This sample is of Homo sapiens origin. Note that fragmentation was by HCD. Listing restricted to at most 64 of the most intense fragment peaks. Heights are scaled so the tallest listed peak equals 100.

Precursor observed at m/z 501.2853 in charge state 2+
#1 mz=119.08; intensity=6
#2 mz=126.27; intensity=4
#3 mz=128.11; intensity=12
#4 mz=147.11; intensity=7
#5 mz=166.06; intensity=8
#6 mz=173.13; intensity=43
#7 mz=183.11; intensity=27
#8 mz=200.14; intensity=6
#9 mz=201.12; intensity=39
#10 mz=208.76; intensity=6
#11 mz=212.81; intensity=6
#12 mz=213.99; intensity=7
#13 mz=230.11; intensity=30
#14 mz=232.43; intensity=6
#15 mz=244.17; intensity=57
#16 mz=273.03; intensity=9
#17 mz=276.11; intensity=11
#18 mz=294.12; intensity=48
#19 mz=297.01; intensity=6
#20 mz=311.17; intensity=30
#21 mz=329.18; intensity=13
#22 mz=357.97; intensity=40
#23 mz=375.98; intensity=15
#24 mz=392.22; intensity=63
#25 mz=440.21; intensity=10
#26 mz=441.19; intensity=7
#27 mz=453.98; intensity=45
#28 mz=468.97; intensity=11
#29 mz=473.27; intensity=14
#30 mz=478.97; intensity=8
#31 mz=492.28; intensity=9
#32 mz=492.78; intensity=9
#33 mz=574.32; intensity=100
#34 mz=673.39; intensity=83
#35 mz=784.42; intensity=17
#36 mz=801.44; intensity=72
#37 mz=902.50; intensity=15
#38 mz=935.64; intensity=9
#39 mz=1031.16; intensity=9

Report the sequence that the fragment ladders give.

Given a precursor m/z of 501.2853 and a charge of 2+, the neutral mass equals 1000.556 Da.

Stepping through the y ions from the C-terminus, beginning from water plus a proton (19.018):
y1 147.11: +128.09 = K
y2 244.17: +97.06 = P
y4 473.27: +229.10 = a gap consistent with Q + T
y5 574.32: +101.05 = T
y6 673.39: +99.07 = V
y7 801.44: +128.05 = Q
y8 902.50: +101.06 = T
MH+ exceeds the last y ion by 99.06, corresponding to V

b fragments, read from the N-terminus, starting with one proton (1.007):
b2 201.12: +200.11 = a gap consistent with L/I + S, or T + V
b3 329.18: +128.06 = Q

Reading, N- to C-terminus: VTQVT[229.10]PK (unresolved stretches are given as masses).

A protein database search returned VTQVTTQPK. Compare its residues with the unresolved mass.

- TQ: calculated 229.106, observed 229.10
The whole peptide comes to 1000.555 Da, against 1000.556 measured.

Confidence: 99%
Peak assignments: {"147.11": "y1", "173.13": "a2", "183.11": "b2-H2O", "201.12": "b2", "230.11": "int. TQ", "244.17": "y2", "311.17": "b3-H2O", "329.18": "b3", "392.22": "y7-H2O++", "473.27": "y4", "492.28": "p-H2O++", "492.78": "p-NH3++", "574.32": "y5", "673.39": "y6", "784.42": "y7-NH3", "801.44": "y7", "902.50": "y8"}